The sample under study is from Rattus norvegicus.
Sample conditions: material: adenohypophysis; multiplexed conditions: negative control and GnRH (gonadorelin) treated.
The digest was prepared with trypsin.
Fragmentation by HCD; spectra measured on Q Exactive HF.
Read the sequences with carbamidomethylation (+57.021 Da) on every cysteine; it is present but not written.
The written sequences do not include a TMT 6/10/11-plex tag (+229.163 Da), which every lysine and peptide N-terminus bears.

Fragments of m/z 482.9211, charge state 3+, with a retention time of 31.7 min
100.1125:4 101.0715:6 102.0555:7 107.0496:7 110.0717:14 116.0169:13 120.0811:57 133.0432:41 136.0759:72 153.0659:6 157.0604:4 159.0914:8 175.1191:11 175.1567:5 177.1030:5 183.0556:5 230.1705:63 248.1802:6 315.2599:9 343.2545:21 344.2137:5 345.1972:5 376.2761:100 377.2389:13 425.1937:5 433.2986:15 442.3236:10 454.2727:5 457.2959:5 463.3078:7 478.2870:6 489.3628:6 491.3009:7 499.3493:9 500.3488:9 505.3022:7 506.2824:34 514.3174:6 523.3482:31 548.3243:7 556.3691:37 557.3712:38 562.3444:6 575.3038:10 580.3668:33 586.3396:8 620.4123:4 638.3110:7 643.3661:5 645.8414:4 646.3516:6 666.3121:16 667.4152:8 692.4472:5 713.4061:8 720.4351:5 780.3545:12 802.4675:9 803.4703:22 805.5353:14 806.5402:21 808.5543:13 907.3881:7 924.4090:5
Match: FECNSGFK - 99%
Modifications: only the fixed ones | Intensity explained: 45% | Neutral mass: 1445.741 Da
Peak labels:
imm(E) 102.06
imm(F) 120.08
imm(C(cam)) 133.04
tag ion 230.17
y1 376.28
b1 377.24
a2 478.29
b2 506.28
y2 523.35
y3 580.37
a3 638.31
b3 666.31
b4 780.35
b6-NH3 907.39
b6 924.41